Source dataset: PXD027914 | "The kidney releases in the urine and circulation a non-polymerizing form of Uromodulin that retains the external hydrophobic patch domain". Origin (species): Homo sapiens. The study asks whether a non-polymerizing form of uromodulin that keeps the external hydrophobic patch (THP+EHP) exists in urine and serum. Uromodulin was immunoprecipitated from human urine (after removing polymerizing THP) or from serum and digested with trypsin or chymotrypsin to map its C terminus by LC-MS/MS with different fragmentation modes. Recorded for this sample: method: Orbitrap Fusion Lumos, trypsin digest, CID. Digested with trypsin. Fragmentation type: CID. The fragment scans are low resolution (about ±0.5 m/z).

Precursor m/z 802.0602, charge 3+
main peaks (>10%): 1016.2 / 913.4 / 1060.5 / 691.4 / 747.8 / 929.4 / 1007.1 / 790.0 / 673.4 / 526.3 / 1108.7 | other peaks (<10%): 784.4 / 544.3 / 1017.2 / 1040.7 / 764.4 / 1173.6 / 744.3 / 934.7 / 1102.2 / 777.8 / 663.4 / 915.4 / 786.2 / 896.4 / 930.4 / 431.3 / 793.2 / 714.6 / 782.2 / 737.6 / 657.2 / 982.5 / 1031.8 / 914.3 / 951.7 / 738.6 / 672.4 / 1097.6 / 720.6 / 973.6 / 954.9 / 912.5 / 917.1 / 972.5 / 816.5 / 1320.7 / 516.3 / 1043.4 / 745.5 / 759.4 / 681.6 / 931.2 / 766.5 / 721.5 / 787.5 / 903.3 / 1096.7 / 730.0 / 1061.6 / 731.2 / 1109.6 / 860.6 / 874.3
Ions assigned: y4 (526.3), y5 (657.2), b12^2 (681.6), y6 (744.3), y6 iso1 (745.5), b14^2 (766.5), y8-NH3 (913.4), y8-NH3 iso1 (914.3), b9 (973.6), y9 (1043.4), b10 (1060.5), b10 iso1 (1061.6)
Candidate sequences:
1. VTSTLTIKESDWLGESMFTCR (confident)
Mods: none
Formula: C104H166N26O35S2
Precursor error: +5.7 ppm
Share of listed intensity explained: 28%
Bond coverage: 7 of 20
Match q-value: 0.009
Source protein: Immunoglobulin mu heavy chain (P0DOX6)
Protein positions: 301-321
Precursor neutral mass: 2403.159 Da
Residues whose order the peaks leave open: V1-E9, D11-W12, L13-G14, F18-R21